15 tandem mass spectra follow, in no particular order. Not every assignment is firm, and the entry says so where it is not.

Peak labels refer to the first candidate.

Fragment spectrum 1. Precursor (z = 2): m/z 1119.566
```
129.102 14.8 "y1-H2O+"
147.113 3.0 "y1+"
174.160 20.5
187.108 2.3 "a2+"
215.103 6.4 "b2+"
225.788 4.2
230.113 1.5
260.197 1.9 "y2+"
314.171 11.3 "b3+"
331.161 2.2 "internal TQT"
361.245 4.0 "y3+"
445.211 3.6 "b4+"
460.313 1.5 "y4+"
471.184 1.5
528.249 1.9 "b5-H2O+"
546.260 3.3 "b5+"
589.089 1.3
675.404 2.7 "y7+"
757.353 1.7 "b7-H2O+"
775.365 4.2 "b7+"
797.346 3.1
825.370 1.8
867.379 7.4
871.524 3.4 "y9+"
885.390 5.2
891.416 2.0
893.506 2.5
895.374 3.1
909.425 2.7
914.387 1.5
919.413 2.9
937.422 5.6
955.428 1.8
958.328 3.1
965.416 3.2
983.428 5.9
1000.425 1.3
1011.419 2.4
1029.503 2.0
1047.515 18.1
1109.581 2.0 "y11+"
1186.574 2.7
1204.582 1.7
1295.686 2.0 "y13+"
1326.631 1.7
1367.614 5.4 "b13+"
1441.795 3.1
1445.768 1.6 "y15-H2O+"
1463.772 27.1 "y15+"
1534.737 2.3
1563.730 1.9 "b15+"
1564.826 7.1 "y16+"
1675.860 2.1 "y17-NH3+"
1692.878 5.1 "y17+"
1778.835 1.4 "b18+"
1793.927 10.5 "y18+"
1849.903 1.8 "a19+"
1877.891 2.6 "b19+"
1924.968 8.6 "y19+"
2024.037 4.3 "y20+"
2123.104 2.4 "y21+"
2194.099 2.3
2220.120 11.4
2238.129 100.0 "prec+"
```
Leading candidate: DVVMTQTPASVSEPVGGTVTIK plus a sodium ion in place of a proton (+21.982 Da), site not determined - 90%
Precursor neutral mass: 2237.117 Da

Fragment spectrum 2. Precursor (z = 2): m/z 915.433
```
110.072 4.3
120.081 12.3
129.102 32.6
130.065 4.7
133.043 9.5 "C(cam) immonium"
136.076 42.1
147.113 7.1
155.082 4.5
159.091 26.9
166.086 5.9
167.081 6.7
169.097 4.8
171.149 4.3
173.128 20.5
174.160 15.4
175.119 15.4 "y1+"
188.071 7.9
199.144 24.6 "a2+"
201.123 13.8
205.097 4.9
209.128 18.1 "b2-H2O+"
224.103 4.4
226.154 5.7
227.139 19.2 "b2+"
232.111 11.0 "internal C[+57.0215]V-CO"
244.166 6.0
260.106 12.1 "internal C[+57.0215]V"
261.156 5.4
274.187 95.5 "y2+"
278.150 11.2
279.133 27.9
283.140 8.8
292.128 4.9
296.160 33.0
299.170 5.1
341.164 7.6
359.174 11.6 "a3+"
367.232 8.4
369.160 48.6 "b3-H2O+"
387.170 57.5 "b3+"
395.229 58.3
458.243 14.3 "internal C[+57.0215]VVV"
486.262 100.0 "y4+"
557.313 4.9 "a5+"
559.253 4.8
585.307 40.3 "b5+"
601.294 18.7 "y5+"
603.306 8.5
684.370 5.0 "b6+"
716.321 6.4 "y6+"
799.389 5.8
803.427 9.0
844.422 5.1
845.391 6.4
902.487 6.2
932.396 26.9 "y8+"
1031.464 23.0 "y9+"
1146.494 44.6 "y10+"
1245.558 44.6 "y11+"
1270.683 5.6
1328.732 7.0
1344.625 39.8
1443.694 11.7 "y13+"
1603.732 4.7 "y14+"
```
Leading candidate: [+26.0157]-VTC[+57.0215]VVVDVSEDDPDVR - 85%
Mods: an acetaldehyde adduct on the N-terminus and carbamidomethylation on C3; Monoisotopic mass: 1828.8513 Da; Matched intensity: 57%; Bonds covered: 11 of 15; Protein match: MAb 110 heavy chain (HC, A0A0F7QZE4); Position in protein: 284-299; Species: Mus musculus; Precursor neutral mass: 1828.851 Da

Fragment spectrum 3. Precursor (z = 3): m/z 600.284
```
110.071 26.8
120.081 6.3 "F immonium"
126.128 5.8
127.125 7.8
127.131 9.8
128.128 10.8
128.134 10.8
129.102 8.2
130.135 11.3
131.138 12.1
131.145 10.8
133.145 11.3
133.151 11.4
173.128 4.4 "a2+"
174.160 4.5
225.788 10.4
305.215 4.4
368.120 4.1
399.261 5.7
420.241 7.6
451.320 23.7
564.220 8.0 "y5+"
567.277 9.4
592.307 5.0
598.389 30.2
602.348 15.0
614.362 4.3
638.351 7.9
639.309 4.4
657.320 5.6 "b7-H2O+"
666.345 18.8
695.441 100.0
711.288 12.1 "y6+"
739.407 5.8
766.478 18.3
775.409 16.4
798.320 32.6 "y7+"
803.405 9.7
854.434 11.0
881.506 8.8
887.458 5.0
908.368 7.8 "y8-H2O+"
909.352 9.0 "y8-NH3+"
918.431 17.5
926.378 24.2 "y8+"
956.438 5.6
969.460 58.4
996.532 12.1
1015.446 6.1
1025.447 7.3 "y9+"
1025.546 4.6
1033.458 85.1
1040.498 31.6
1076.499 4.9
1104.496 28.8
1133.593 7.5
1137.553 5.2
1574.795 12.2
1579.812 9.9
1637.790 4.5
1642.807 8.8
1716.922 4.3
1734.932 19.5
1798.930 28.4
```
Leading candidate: VTQGTTSVVQSFNRGDC - 90%
Mods: none; Monoisotopic mass: 1797.8316 Da; Matched intensity: 12%; Bonds covered: 5 of 16; Precursor neutral mass: 1797.830 Da

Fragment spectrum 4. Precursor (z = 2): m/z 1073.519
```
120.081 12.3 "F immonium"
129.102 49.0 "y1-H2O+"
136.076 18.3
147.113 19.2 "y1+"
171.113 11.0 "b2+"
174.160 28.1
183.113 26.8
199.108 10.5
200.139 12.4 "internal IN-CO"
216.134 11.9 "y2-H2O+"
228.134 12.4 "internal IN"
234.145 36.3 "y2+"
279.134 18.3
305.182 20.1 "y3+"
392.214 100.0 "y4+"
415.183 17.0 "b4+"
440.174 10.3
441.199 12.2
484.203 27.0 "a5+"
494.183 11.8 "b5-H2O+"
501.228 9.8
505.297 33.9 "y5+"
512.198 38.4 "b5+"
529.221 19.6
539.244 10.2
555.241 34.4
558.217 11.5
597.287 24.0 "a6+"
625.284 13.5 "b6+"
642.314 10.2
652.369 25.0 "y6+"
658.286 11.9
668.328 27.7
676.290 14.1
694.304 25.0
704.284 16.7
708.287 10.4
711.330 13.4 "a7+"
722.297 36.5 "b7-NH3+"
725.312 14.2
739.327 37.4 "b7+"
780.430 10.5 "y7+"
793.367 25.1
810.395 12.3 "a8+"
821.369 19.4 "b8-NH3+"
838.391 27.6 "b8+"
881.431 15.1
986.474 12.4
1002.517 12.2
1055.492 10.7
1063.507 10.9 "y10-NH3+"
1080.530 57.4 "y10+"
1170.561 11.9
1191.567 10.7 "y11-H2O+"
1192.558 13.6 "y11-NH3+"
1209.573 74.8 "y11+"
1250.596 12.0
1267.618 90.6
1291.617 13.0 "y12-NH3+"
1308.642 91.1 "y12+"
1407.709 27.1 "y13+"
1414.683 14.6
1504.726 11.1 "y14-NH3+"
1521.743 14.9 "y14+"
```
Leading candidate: LGEDN[-17.0265]INVVEGNEQFISASK - 45%; or LGEDNIN[-17.0265]VVEGNEQFISASK - 25%
Precursor neutral mass: 2145.023 Da

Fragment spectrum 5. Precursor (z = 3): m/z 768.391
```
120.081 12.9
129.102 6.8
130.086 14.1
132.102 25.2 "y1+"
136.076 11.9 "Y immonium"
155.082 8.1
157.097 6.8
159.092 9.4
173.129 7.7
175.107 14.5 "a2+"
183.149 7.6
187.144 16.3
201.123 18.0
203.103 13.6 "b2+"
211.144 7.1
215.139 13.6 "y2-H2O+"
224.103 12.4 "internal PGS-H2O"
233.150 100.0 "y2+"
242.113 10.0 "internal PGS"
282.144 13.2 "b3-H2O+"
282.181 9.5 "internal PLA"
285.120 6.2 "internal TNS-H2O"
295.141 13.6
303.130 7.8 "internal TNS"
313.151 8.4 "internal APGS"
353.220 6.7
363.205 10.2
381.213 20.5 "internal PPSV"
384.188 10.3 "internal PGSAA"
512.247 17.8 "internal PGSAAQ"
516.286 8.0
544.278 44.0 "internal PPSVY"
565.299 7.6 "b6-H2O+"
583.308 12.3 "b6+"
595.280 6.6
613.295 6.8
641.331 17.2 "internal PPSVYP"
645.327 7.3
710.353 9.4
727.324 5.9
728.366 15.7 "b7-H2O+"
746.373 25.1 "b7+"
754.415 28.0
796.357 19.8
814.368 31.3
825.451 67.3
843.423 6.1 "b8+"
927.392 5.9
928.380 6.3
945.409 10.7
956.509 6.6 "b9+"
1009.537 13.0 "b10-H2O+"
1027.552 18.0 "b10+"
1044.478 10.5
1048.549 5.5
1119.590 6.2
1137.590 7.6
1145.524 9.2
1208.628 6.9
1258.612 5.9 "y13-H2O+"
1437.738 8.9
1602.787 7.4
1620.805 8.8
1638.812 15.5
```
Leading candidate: TTPPSVYPLAPGSAAQTNSMVTL - 90%
Mods: none; Monoisotopic mass: 2302.1515 Da; Matched intensity: 51%; Bonds covered: 8 of 22; Precursor neutral mass: 2302.151 Da

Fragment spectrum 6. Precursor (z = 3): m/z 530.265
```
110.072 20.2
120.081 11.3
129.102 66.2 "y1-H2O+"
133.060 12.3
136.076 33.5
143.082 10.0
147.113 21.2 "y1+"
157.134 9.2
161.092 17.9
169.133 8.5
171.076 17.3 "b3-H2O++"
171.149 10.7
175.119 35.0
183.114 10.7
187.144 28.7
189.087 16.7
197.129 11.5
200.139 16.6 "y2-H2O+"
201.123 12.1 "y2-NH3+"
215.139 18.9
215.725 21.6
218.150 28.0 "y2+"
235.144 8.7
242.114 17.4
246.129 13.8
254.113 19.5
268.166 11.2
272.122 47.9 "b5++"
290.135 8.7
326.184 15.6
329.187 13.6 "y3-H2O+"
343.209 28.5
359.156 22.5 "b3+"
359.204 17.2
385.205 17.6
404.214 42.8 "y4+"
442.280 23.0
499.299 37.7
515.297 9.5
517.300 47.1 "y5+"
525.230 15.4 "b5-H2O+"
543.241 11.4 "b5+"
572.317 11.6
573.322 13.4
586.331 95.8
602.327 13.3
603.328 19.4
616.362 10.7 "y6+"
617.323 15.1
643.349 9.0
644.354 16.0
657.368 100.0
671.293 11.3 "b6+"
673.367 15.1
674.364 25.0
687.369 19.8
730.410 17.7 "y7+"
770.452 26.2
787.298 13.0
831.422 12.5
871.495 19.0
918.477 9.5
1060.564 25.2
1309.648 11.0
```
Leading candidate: KDDPSQSTNVLGEAK - 99%
Mods: none; Monoisotopic mass: 1587.7740 Da; Matched intensity: 29%; Bonds covered: 9 of 14; Protein match: Immunoglobulin G-binding protein A (spa, P38507); Position in protein: 130-144; Species: Staphylococcus aureus; Precursor neutral mass: 1587.773 Da

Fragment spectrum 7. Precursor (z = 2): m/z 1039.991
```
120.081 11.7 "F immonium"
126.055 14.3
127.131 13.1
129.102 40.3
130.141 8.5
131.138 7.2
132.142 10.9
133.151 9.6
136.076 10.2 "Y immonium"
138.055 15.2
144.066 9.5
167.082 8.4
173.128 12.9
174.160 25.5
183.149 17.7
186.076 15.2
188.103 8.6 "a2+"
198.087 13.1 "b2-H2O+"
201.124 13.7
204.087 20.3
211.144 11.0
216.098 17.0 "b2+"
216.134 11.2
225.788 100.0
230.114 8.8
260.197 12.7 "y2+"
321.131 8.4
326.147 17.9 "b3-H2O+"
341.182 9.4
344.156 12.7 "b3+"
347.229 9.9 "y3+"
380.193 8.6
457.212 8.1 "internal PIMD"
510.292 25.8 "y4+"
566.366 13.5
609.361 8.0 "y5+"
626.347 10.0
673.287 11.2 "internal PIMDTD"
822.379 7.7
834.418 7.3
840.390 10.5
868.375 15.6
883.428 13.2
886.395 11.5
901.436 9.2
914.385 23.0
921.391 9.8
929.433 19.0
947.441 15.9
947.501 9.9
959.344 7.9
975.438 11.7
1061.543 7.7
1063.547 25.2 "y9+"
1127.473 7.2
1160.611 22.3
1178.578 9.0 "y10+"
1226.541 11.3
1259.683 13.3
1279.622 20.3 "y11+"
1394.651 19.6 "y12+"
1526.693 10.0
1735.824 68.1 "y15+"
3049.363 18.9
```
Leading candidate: NTQPIMDTDGSYFVYSKL - 99%
Mods: none; Monoisotopic mass: 2077.9667 Da; Matched intensity: 31%; Bonds covered: 10 of 17; Precursor neutral mass: 2077.967 Da

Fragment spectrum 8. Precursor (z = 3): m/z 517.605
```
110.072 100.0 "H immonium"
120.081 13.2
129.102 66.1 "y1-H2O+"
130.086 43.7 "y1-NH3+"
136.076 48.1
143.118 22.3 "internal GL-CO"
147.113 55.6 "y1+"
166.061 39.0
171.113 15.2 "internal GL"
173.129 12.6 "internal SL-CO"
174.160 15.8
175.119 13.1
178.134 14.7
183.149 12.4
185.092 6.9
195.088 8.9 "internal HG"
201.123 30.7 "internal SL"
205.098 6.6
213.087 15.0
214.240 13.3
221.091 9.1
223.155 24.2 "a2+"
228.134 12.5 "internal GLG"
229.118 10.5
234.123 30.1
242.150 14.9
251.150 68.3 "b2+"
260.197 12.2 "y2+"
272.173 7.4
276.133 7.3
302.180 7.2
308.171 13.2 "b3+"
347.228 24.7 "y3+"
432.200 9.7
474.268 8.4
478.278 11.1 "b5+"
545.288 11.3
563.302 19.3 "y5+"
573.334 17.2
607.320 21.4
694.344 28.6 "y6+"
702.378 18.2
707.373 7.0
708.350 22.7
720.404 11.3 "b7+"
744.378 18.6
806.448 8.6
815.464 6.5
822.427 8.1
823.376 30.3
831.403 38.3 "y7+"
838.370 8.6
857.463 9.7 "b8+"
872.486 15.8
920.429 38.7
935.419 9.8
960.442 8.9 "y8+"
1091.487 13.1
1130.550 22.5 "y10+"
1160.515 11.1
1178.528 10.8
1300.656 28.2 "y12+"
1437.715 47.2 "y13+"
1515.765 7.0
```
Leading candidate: LHGLGLEHMTDSLK - 99%
Mods: none; Monoisotopic mass: 1549.7923 Da; Matched intensity: 56%; Bonds covered: 12 of 13; Protein match: Ankyrin repeat, SAM and basic leucine zipper domain-containing protein 1 (Asz1, Q8VD46); Position in protein: 283-296; Species: Mus musculus; Precursor neutral mass: 1549.793 Da

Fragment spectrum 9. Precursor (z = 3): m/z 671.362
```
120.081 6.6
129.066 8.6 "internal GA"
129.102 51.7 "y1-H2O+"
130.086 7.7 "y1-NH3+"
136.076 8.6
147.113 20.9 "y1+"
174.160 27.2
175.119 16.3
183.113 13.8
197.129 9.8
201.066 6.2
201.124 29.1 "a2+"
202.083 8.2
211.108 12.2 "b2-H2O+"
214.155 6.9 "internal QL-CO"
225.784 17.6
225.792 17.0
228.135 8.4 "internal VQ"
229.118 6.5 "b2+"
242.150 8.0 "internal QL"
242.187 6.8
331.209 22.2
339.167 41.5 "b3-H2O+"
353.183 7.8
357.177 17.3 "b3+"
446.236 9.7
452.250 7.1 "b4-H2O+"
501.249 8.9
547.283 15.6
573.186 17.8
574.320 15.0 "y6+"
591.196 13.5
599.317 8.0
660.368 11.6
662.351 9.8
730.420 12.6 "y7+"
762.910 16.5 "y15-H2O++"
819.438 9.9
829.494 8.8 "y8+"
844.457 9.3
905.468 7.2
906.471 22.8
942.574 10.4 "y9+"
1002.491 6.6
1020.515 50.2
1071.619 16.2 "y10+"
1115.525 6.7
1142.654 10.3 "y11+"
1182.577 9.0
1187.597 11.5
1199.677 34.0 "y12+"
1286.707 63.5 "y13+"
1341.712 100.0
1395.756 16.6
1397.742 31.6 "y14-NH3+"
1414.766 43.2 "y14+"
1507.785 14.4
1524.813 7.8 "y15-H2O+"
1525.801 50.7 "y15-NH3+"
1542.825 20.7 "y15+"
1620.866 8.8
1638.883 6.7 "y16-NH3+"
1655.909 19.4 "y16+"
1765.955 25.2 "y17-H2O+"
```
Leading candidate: Q[+0.9840]VQLQQSGAELVRPGSSVK - 85%
Mods: deamidation on Q1; Monoisotopic mass: 2011.0698 Da; Matched intensity: 54%; Bonds covered: 13 of 18; Protein match: B2 18-5 monoclonal anti-human butyrylcholinesterase (BChE) heavy chain variable region (A0A0M3SU23); Position in protein: 1-19; Species: Mus musculus; Precursor neutral mass: 2011.064 Da

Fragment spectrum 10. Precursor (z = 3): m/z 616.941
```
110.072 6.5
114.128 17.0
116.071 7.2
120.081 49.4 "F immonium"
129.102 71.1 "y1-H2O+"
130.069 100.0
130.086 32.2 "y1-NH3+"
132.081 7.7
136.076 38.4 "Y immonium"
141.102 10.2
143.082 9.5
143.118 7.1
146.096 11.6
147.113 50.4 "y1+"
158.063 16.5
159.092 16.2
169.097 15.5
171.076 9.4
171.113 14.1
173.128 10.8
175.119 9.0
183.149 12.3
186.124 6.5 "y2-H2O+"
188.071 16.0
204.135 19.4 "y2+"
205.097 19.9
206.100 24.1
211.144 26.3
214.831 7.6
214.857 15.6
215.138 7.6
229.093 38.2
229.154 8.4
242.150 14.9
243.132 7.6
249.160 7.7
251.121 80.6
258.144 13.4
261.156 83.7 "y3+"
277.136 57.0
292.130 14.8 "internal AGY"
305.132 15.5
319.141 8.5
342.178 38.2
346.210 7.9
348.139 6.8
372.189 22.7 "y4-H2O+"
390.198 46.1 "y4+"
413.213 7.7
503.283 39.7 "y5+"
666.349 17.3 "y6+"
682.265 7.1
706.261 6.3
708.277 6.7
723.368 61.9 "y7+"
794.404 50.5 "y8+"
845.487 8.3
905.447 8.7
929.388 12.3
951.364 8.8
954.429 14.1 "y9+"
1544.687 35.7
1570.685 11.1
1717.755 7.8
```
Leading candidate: GQITSNM[+15.9949]FC[+57.0215]AGYLEGGK - 85%
Mods: oxidation on M7 and carbamidomethylation on C9; Monoisotopic mass: 1847.8182 Da; Matched intensity: 43%; Bonds covered: 9 of 16; Protein match: Serine protease 1 (PRSS1, P00760); Position in protein: 177-193; Species: Bos taurus; Precursor neutral mass: 1847.801 Da

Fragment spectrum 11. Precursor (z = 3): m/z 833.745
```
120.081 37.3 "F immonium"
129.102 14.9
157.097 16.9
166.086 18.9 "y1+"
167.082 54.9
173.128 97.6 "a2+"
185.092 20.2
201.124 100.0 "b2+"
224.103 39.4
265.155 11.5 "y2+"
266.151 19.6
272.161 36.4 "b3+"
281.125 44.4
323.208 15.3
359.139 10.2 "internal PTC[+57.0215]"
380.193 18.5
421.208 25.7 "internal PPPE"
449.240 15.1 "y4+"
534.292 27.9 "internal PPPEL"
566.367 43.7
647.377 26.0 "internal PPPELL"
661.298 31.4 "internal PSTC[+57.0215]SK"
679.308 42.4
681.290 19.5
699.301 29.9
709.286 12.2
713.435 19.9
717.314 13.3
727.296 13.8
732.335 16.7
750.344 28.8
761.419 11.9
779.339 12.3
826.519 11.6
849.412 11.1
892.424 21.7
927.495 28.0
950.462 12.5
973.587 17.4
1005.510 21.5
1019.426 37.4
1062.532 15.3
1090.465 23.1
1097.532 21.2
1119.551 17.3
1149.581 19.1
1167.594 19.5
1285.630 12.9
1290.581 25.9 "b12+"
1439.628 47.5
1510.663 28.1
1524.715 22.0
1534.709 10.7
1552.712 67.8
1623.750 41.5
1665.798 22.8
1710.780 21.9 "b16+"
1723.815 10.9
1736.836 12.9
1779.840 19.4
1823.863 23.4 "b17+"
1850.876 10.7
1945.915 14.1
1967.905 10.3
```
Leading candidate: TVAPSTC[+57.0215]SKPTC[+57.0215]PPPELLGGPSVF - 90%
Mods: carbamidomethylation on C7 and carbamidomethylation on C12; Monoisotopic mass: 2498.2185 Da; Matched intensity: 31%; Bonds covered: 8 of 23; Precursor neutral mass: 2498.213 Da

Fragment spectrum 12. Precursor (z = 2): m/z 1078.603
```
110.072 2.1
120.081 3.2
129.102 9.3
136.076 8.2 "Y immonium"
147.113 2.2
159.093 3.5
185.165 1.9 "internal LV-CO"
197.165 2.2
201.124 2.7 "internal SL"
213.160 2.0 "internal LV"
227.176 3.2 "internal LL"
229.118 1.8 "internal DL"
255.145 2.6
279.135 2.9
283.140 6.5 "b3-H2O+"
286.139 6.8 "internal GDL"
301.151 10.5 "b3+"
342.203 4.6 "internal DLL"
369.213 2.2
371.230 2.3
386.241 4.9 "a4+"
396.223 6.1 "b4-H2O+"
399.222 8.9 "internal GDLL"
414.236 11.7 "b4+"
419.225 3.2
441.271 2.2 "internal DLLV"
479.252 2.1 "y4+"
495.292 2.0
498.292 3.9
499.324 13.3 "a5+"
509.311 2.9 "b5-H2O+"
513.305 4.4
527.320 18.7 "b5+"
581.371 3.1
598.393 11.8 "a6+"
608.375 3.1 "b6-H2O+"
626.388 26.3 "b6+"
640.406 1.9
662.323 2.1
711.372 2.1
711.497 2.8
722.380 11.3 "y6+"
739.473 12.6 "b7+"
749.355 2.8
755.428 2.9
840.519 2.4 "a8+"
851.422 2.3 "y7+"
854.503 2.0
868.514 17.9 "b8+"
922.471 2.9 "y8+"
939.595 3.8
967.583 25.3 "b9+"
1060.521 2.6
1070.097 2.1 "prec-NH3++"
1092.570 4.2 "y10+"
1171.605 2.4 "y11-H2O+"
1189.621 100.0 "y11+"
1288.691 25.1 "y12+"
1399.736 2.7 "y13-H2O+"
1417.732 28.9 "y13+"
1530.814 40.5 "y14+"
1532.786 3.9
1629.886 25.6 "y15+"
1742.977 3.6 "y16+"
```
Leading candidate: KGDLLVLEVPGLAESRPSLY - 99%
Mods: none; Monoisotopic mass: 2155.1889 Da; Matched intensity: 86%; Bonds covered: 12 of 19; Protein match: RNA helicase Mov10l1 (Mov10l1, Q99MV5); Position in protein: 502-521; Species: Mus musculus; Precursor neutral mass: 2155.191 Da

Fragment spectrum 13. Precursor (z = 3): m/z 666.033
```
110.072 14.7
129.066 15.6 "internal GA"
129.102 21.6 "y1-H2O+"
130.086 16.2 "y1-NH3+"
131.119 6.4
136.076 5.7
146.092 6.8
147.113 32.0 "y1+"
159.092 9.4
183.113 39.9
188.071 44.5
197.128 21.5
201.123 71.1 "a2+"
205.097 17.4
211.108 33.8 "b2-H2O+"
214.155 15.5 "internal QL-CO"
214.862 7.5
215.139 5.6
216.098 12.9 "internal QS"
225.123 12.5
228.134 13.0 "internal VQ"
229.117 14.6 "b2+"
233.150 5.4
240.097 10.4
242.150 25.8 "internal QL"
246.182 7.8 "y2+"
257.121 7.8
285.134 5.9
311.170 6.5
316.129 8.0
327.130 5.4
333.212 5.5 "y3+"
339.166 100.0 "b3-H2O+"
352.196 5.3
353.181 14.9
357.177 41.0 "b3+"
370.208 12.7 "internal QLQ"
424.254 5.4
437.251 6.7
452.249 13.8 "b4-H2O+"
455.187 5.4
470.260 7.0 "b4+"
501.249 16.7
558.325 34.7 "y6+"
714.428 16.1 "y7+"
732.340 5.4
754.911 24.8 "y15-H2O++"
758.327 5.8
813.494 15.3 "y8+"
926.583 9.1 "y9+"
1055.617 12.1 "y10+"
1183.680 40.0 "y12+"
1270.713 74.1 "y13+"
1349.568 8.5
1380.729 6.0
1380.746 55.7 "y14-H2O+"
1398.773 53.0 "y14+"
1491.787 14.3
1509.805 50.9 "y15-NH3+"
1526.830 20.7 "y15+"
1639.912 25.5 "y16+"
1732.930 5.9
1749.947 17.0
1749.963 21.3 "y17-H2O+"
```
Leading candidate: Q[+0.9840]VQLQQSGAELVRPGASVK - 90%; or QVQ[+0.9840]LQQSGAELVRPGASVK - 5%
Mods: deamidation on Q1; Monoisotopic mass: 1995.0749 Da; Matched intensity: 72%; Bonds covered: 14 of 18; Precursor neutral mass: 1995.077 Da

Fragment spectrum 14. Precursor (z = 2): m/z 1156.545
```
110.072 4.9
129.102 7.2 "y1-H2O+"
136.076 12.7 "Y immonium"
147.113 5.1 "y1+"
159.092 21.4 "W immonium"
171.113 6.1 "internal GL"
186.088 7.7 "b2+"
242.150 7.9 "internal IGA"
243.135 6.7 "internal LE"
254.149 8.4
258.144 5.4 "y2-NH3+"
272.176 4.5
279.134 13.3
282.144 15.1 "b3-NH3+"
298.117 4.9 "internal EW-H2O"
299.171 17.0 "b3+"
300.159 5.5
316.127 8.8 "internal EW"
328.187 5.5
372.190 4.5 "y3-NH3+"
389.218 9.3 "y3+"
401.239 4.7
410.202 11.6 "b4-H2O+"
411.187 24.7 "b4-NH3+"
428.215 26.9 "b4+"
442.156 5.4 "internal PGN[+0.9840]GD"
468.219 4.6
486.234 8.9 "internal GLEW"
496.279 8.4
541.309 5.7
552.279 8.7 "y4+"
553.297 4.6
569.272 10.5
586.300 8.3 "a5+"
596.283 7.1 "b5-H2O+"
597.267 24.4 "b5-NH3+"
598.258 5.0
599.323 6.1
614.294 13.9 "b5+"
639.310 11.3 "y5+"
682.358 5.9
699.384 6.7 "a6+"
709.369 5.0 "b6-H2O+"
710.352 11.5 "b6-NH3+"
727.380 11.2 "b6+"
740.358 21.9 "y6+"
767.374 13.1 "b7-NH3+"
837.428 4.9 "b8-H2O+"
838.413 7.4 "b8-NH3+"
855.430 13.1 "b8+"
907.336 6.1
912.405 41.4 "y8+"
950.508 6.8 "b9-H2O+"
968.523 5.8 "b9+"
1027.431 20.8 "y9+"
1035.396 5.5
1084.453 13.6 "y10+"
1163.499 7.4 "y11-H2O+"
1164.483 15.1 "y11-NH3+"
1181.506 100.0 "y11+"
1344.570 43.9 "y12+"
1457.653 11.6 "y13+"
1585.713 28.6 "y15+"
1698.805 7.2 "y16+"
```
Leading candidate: QGLEWIGAIYPGN[+0.9840]GDTSYNQK - 99%
Mods: deamidation on N13; Monoisotopic mass: 2311.0757 Da; Matched intensity: 86%; Bonds covered: 16 of 20; Protein match: Immunoglobulin heavy variable V1-12 (Ighv1-12, A0A0A6YXJ9); Position in protein: 62-82; Species: Mus musculus; Precursor neutral mass: 2311.075 Da

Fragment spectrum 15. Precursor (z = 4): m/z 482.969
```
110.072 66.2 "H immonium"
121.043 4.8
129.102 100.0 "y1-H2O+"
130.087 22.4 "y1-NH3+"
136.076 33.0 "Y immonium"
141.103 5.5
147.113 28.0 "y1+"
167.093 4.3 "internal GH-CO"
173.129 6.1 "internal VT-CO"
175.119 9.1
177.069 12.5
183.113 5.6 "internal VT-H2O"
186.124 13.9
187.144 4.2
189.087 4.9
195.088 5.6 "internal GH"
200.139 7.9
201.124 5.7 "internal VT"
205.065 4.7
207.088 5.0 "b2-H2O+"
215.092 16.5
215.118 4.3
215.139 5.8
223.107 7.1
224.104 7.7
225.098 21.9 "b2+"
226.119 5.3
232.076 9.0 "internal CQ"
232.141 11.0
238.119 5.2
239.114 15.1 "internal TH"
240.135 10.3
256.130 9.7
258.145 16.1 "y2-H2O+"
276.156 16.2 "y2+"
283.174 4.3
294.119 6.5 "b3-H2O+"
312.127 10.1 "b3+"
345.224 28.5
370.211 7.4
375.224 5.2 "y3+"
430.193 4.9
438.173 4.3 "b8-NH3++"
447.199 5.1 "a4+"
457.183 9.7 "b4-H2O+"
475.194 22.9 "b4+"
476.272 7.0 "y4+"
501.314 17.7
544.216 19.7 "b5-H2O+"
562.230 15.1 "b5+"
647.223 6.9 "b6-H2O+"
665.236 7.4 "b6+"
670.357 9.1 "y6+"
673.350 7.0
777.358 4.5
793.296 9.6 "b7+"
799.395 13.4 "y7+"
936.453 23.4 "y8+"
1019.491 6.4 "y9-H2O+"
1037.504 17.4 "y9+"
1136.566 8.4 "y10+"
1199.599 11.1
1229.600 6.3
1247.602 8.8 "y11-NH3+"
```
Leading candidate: HSSYSCQVTHEGHTVEK - 99%
Mods: none; Monoisotopic mass: 1927.8483 Da; Matched intensity: 70%; Bonds covered: 14 of 16; Precursor neutral mass: 1927.847 Da

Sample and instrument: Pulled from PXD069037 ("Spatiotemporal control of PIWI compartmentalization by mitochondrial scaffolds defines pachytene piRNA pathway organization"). The specimen is from Mus musculus. Protein digestion was performed with trypsin. The instrument was Q Exactive. Charge deconvolution was applied to those fragments whose charge was readable.